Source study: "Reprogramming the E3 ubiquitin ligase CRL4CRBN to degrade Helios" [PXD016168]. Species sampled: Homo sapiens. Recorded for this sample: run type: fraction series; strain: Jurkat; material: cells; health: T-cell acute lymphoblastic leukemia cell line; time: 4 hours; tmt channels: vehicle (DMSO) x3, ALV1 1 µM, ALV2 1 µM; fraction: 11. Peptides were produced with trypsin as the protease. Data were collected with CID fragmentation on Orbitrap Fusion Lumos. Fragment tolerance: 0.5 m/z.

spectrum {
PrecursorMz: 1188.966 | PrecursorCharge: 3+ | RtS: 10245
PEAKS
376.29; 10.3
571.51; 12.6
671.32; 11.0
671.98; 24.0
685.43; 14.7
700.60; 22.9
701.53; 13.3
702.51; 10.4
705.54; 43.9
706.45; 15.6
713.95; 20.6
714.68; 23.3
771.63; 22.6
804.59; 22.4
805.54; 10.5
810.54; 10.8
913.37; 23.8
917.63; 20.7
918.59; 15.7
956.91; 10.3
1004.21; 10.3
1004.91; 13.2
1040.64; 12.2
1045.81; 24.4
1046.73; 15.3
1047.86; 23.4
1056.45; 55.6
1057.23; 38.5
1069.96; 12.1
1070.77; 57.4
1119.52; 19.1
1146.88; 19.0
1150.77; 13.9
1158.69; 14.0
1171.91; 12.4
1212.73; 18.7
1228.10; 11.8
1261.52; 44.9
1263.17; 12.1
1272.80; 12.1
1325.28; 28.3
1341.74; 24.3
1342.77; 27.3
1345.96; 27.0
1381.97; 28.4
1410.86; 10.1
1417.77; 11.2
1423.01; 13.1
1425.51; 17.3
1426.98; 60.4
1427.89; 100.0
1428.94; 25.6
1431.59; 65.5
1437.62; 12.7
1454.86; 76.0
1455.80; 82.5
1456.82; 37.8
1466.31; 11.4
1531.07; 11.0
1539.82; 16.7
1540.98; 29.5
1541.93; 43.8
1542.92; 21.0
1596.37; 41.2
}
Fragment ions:
1455.80: b11 iso1
1454.86: b11
1426.98: y11
1056.45: y18^2
705.54: y4
1540.98: y12
1045.81: y7
1341.74: b10
913.37: b15^2
804.59: y5
917.63: y6
1212.73: b9 or y21^2
706.45: y4 iso1
1046.73: y7 iso1
1158.69: y8
571.51: b8^2
1040.64: b7
1272.80: y9
1263.17: y22^2
810.54: b5
805.54: y5 iso1
1004.21: b17-H2O^2
376.29: y1
Sequence: (tmt)-HSVEQTETAELPASDSINPGNLQLVSELK(tmt), near certain, 99%
Formula: C148[13C]8H256N38[15N]2O54 | Monoisotopic mass: 3563.8725 Da | Cleavages seen: 15 of 28 | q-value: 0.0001 | Protein match: Partner and localizer of BRCA2 (PALB2, Q86YC2) | Protein positions: 834-862 | Observed mass: 3563.876 Da | Residues the ladder does not order: H1-Q5, T6-E7, A9-E10, P12-D15, S16-I17, P19-G20, S26-L28